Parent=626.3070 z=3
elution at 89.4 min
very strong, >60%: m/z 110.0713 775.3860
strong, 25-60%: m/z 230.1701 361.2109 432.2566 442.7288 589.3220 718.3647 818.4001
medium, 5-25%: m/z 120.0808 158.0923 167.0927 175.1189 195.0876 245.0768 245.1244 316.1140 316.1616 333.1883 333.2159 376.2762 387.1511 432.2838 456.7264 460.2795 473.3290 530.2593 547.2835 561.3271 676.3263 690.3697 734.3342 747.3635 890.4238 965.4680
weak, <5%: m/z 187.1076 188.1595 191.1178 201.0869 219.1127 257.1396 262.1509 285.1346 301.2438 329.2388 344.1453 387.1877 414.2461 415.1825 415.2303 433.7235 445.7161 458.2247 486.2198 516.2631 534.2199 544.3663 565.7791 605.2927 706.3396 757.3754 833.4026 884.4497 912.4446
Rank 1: (tmt)-MVEEGHFAAEDVASR
Chance of being right: 99%
Other contenders: n/a
Chemical formula: C77[13C]4H126N21[15N]O27S
Monoisotopic mass: 1875.8988 Da
Backbone bonds with an ion: 14 of 14
Labelled peaks:
- b5, 775.39
- imm(H), 110.07
- b4, 718.36
- y4, 432.26
- b3, 589.32
- intact tag, 230.17
- y8, 818.40
- b1, 361.21
- b2, 460.28
- y9, 965.47
- b6++, 456.73
- y1, 175.12
- y7, 747.36
- a4, 690.37
- imm(F), 120.08
- EEG internal, 316.11
- y5, 547.28
- GH-CO internal, 167.09
- a1, 333.22
- AAED internal, 387.15
- a3, 561.33
- y6, 676.33
- y2-NH3, 245.12
- y1-NH3, 158.09
- y3-NH3, 316.16
- a2, 432.28
- GH internal, 195.09
- ED internal, 245.08
- y3, 333.19
- b7++, 530.26
- a6, 884.45
- FA internal, 219.11
- HF-CO internal, 257.14
- y2, 262.15
- b6, 912.44
- FA-CO internal, 191.12
- b8++, 565.78
- b5-H2O, 757.38
- AE internal, 201.09
- HF internal, 285.13
- VEEG internal, 415.18
- EDV internal, 344.15
- y4-H2O, 414.25
- y4-NH3, 415.23
Probable co-eluting peptide: (tmt)-C(cam)TGGEVGATSALAPK(tmt), charge 3, m/z 626.35; its peaks: y1 376.28, y2 473.33, y3 544.37, b4 605.29, b5 734.33, b6 833.40, b7 890.42

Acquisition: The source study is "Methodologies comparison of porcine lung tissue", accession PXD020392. The sample derives from Sus scrofa domesticus. Lung proteins extracted by boiling in SDS/NP-40 lysis buffer, BCA and in-gel quantitation, TMT 11-plex labelling, peptide fractionation, Orbitrap LC-MS with MS2, SPS-MS3 or RTS-MS3 acquisition. Conditions of this sample: material: lung tissue; tmt mix: control and hydrogen sulfide inhalation lung samples; fraction: fraction 4. Protease used: trypsin. Data were collected with HCD fragmentation on Orbitrap Fusion Lumos.